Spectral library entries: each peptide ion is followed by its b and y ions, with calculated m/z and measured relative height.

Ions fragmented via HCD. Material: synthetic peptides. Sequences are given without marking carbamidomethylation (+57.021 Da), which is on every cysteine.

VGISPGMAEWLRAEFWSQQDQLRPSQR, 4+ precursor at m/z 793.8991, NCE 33
peak 157.097 130 b2
peak 175.119 272 y1
peak 270.181 117 b3
peak 322.185 67 y5++
peak 357.213 86 b4
peak 442.757 230 y7++
peak 487.262 92 y4
peak 628.329 114 y10++
peak 764.884 72 y12++
peak 777.730 73 y18+++
peak 820.744 109 y19+++
peak 838.419 67 y13++
peak 844.423 160 y20+++
peak 907.110 276 y22+++
peak 939.461 1000 y23+++
peak 959.469 107 b17++
peak 968.472 444 y24+++
peak 1025.174 180 y26+++

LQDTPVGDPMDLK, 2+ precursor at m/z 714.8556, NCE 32
peak 147.113 153 y1
peak 242.150 635 b2
peak 260.197 163 y2
peak 357.177 313 b3
peak 375.224 118 y3
peak 458.225 161 b4
peak 486.247 107 y9++
peak 603.317 1000 y5
peak 711.367 38 b7
peak 718.344 35 y6
peak 775.365 274 y7
peak 826.394 53 b8
peak 874.434 81 y8
peak 971.487 915 y9
peak 1072.534 249 y10
peak 1187.561 366 y11
peak 1315.620 35 y12

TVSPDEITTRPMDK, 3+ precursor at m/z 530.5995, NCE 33
peak 147.113 290 y1
peak 201.123 632 b2
peak 262.140 75 y2
peak 288.155 110 b3
peak 393.180 21 y3
peak 424.718 28 y7++
peak 481.260 64 y8++
peak 490.233 162 y4
peak 545.782 122 y9++
peak 603.295 237 y10++
peak 646.334 79 y5
peak 651.822 611 y11++
peak 695.338 1000 y12++
peak 722.343 16 b13++
peak 747.382 135 y6
peak 848.429 532 y7
peak 944.457 35 b9
peak 961.514 211 y8
peak 1090.556 101 y9
peak 1205.583 130 y10

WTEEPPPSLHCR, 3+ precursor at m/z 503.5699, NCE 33
peak 175.119 53 y1
peak 236.608 49 y3++
peak 288.134 79 b2
peak 293.150 8 y4++
peak 335.150 70 y2
peak 336.666 10 y5++
peak 385.192 257 y6++
peak 417.177 8 b3
peak 433.719 911 y7++
peak 472.209 166 y3
peak 482.245 1000 y8++
peak 546.219 31 b4
peak 585.293 81 y4
peak 643.272 24 b5
peak 672.325 196 y5
peak 769.377 654 y6
peak 866.430 397 y7
peak 963.483 198 y8
peak 1092.526 20 y9

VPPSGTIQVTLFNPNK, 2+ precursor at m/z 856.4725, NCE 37
peak 147.113 151 y1
peak 197.128 403 b2
peak 261.156 243 y2
peak 294.181 34 b3
peak 358.208 1000 y3
peak 472.251 345 y4
peak 619.320 243 y5
peak 652.366 71 b7
peak 732.404 140 y6
peak 758.412 73 y14++
peak 780.425 329 b8
peak 806.938 422 y15++
peak 833.452 286 y7
peak 879.493 136 b9
peak 932.520 146 y8
peak 1060.579 150 y9
peak 1173.663 71 y10
peak 1331.732 61 y12
peak 1418.764 69 y13
peak 1515.817 278 y14

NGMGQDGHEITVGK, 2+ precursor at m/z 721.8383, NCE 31
peak 147.113 258 y1
peak 172.072 427 b2
peak 204.134 1000 y2
peak 303.112 434 b3
peak 303.203 261 y3
peak 360.134 54 b4
peak 404.250 472 y4
peak 517.334 241 y5
peak 570.786 407 y11++
peak 636.306 170 y12++
peak 646.377 150 y6
peak 664.817 305 y13++
peak 783.436 86 y7
peak 797.299 68 b8
peak 840.457 284 y8
peak 926.342 316 b9
peak 955.484 389 y9
peak 1039.426 232 b10
peak 1140.564 740 y11
peak 1239.542 84 b12